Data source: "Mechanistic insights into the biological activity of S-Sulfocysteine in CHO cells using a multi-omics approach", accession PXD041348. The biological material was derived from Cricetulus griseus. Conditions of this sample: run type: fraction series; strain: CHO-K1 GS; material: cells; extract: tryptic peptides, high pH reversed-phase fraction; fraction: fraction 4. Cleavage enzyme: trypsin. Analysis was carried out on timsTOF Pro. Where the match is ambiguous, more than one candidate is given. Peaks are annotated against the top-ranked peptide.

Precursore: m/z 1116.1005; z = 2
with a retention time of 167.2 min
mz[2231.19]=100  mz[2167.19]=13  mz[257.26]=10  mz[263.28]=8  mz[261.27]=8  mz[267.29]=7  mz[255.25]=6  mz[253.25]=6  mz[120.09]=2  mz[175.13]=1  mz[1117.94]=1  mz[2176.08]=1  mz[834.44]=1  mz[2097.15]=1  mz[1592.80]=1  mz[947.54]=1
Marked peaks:
834.44,y8
947.54,y9
2231.19,precursor
What it could be:
* [TMTpro]-LAMQEFM[Oxidation]ILPVGASTFR (confidence 0.30)
* [TMTpro]-LAM[Oxidation]QEFMILPVGASTFR (confidence 0.25)